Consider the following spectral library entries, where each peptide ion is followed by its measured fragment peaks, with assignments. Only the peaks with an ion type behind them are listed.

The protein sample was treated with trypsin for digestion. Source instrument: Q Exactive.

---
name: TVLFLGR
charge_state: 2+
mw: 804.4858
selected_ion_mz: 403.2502
mz: [120.081,158.092,173.129,175.119,183.113,201.123,215.114,232.140,233.165,261.159,314.206,328.199,345.225,475.269,492.293,588.350,605.377,704.445]
intensity: [10,3,100,8,2,27,5,4,11,9,2,7,15,2,29,3,81,4]
label: ["immonium F","y1-NH3+","a2+","y1+","b2-H2O+","b2+","y2-NH3+","y2+","internal LF-CO","internal LF","b3+","y3-NH3+","y3+","y4-NH3+","y4+","y5-NH3+","y5+","y6+"]
Probability correct: 99%

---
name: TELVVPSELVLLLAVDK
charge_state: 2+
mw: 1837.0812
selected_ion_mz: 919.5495
mz: [185.165,203.103,213.160,231.098,312.155,326.171,330.166,344.182,399.225,415.255,425.240,427.219,429.234,432.246,443.250,514.325,526.287,542.319,545.328,611.379,621.362,639.370,658.415,771.497,870.566,1199.723,1296.777,1395.852]
intensity: [9,15,13,88,9,5,9,100,5,17,7,18,5,9,33,4,26,5,10,5,4,23,8,9,4,4,47,9]
label: ["internal LV-CO","a2+","internal LV","b2+","internal SEL-H2O","b3-H2O+","internal SEL","b3+","internal LAVD","a4+","b4-H2O+","internal PSEL","internal SELV","y4+","b4+","a5+","internal PSELV","b5+","y5+","a6+","b6-H2O+","b6+","y6+","y7+","y8+","y11+","y12+","y13+"]
Probability correct: 99%

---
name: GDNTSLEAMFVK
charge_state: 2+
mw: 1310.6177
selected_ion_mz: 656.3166
mz: [120.081,129.102,130.086,145.060,147.113,173.056,188.103,198.087,216.098,230.077,246.182,330.166,332.128,350.154,393.250,524.292,595.329,724.371,837.456,924.487]
intensity: [100,43,37,22,57,38,28,28,46,17,51,16,15,23,45,49,47,52,49,56]
label: ["immonium F","y1-H2O+","y1-NH3+","a2+","y1+","b2+","internal NT-CO","internal NT-H2O","internal NT","internal DN","y2+","internal SLE","internal EAM","internal AMF","y3+","y4+","y5+","y6+","y7+","y8+"]
Probability correct: 98%

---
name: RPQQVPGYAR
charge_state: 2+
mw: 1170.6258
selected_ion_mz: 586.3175
mz: [112.087,136.076,157.108,158.092,175.119,229.130,237.134,318.144,365.193,389.181,508.271,510.278,546.267,563.293,577.315,577.807,581.352,609.347,763.422,790.421,898.489,918.478,926.484,969.526,997.522,1015.532]
intensity: [9,17,21,7,45,11,5,6,11,6,5,6,13,18,23,100,10,21,18,9,10,6,11,21,11,35]
label: ["immonium R-NH3","immonium Y","y1-H2O+","y1-NH3+","y1+","y2-NH3+","b2-NH3+","internal PGY","b3-NH3+","internal PGYA","y9++","b4+","y5-NH3+","y5+","prec-H2O++","prec-NH3++","a5+","b5+","b7+","y7+","a8+","y8+","b8+","a9+","b9+","y9+"]
Probability correct: 99%

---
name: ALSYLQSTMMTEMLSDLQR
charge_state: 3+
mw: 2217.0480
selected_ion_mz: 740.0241
mz: [136.075,157.134,175.119,185.129,215.085,217.137,223.108,231.098,233.096,242.150,245.132,251.103,254.150,272.160,286.151,303.178,316.150,346.177,364.186,416.261,492.248,531.290,618.320,731.405,862.447,977.482,991.492,1092.537,1223.580]
intensity: [16,33,17,29,11,9,10,16,9,9,7,11,6,7,9,13,8,6,10,52,7,26,100,69,45,9,24,26,9]
label: ["immonium Y","a2+","y1+","b2+","internal TM-H2O","internal ML-CO","internal SY-CO","internal TE","internal TM","internal LQ","internal ML","internal SY","b3-H2O+","b3+","y2-NH3+","y2+","internal LSD","internal LSY-H2O","internal LSY","y3+","internal SYLQ","y4+","y5+","y6+","y7+","b9-H2O+","y8+","y9+","y10+"]
Probability correct: 99%